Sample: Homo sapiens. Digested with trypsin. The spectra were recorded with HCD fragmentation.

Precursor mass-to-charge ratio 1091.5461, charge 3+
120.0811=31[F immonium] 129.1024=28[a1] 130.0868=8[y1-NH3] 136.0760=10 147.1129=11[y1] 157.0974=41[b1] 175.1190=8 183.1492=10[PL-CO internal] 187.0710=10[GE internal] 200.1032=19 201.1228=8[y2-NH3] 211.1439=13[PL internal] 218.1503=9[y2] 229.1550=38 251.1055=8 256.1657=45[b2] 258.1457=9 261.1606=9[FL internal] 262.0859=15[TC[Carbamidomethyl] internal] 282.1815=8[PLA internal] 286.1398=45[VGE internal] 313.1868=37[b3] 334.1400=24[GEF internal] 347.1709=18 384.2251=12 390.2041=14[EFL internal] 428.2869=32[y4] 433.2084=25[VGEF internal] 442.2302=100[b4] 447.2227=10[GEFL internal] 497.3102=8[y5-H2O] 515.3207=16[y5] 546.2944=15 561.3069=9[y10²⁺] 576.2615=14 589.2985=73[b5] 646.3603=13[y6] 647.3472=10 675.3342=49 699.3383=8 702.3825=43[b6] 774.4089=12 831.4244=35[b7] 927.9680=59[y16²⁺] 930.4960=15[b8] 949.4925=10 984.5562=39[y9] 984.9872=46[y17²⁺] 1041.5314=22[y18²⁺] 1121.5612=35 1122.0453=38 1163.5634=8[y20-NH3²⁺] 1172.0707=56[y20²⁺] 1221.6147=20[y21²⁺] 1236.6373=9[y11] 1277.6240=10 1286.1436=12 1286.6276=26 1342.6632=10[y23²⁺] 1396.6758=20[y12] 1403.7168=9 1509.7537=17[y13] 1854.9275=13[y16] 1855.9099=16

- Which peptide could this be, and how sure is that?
  * [Carbamyl]-LVGEFLEVTC[Carbamidomethyl]INPTFIC[Carbamidomethyl]DHPQIMSPLAK [0.99]